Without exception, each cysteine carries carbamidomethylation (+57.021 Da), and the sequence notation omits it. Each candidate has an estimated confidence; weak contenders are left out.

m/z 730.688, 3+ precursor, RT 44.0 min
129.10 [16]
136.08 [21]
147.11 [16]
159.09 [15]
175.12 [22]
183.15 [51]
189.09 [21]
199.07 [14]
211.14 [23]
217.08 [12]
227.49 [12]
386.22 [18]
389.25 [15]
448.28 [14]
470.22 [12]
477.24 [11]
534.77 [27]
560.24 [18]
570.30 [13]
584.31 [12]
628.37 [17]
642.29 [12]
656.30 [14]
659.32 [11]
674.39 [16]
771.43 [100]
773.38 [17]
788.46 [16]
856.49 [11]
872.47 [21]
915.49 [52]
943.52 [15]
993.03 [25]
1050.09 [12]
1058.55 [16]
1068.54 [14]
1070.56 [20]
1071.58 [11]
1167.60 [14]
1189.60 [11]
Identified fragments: y1 at 175.12; y7++ at 386.22; y3 at 389.25; b5 at 560.24; b6-NH3 at 642.29; b6 at 659.32; y6 at 674.39; y7 at 771.43; y8 at 872.47; y9 at 943.52; y10 at 1058.55; y11 at 1189.60
Proposed peptide: QM(+15.99)VGQVNVEMDATPGIDLTR
Probability: 99%
Modifications: oxidation on M2
Formula: C90H152N26O33S2
Calculated mass: 2189.0457 Da
Protein: IF rod domain-containing protein (KRT13, A0A3Q1LJB2)
Taxon: Bos taurus
Measured neutral mass: 2189.042 Da
Residues the ladder does not order: Q1-Q5, N7-E9, G15-D17, L18-T19

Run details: Sample species: Bos taurus. Sample conditions: strain: Holstein; material: rumen epithelium. Cleavage enzyme: trypsin. Spectra were acquired by HCD fragmentation; the instrument was Q Exactive HF.